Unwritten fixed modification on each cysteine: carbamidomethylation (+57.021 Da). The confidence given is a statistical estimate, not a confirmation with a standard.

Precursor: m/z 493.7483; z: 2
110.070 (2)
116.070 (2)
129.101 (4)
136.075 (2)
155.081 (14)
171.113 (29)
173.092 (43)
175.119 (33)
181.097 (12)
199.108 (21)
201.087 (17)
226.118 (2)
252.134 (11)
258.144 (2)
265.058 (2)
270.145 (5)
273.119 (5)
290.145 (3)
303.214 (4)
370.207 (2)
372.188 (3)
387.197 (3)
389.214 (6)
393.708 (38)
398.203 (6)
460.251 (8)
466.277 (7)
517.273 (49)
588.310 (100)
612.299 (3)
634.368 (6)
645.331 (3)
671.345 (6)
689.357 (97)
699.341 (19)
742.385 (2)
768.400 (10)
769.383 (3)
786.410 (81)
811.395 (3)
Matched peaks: y1 175.119; y2 290.145; y3 389.214; y4 460.251; y5 517.273; y6 588.310; y7 689.357; y8 786.410; y8²⁺ 393.708; b2 201.087; y2-NH3 273.119; y3-NH3 372.188; y7-H2O 671.345; y8-H2O 768.400; y8-NH3 769.383; a2 173.092; a3 270.145; AV internal 171.113; PT-H2O internal 181.097; PT internal 199.108; PTAGA internal 398.203
Best candidate: AEPTAGAVDR
Chance of being right: 99%
Mods: none | Calculated monoisotopic mass: 985.4829 Da | Precursor mass error: -0.8 ppm | Protein match: Synaptonemal complex central element protein 1 (SYCE1, Q8N0S2) | Residues: 10-19 | Taxon: Homo sapiens | Neutral mass: 985.482 Da

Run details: The sample was sourced from Homo sapiens. Sample conditions: clinical group: histologically normal; time: adult; material: testis; extract: basic reversed-phase peptide fractionation; method: basic reversed-phase fractionation, LTQ Orbitrap Elite; fraction: 09. Protein cleavage by trypsin. Fragmentation technique: HCD.